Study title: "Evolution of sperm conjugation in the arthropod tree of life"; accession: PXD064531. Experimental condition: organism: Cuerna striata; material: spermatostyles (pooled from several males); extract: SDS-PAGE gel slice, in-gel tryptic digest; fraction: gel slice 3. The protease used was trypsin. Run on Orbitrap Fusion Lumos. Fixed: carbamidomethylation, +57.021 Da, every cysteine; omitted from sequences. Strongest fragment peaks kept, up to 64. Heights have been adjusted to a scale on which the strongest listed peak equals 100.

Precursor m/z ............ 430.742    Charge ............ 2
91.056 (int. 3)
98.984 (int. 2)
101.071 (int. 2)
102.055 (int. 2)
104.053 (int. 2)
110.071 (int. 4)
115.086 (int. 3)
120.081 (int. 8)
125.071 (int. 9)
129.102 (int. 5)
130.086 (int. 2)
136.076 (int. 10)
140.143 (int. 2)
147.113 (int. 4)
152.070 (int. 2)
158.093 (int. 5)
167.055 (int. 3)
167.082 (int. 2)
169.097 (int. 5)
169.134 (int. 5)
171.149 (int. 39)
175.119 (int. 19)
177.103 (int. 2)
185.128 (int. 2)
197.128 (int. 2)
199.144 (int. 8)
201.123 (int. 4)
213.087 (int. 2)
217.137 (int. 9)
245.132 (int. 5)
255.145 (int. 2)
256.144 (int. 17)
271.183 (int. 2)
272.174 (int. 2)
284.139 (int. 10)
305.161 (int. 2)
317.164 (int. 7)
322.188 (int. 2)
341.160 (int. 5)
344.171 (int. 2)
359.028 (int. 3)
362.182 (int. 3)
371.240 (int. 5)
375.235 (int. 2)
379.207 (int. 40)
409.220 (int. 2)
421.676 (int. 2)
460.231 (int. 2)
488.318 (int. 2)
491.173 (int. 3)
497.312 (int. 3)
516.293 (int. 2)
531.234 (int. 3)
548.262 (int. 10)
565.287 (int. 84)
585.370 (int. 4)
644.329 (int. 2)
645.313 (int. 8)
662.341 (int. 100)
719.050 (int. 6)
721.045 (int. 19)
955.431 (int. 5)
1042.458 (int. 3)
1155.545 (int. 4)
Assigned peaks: 175.119 is y1 +R, 322.188 is y2 +F, 379.207 is y3 +G, 565.287 is y4 +W, 662.341 is y5 +P, 199.144 is b2 +VV, 158.093 is y1-NH3, 305.161 is y2-NH3, 362.182 is y3-NH3, 548.262 is y4-NH3, 645.313 is y5-NH3, 171.149 is a2, 169.134 is internal-VP-CO, 197.128 is internal-VP, 256.144 is internal-PW-CO, 284.139 is internal-PW, 341.160 is internal-PWG, 120.081 is imm(F)
Suggested sequence: VVPWGFR, near certain, 99%
Mods: none
Calculated monoisotopic mass: 859.4705 Da
Explained intensity: 68%
Cleavages seen: 5 of 6
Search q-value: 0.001
Measured neutral mass: 859.469 Da
Order taken from the database: none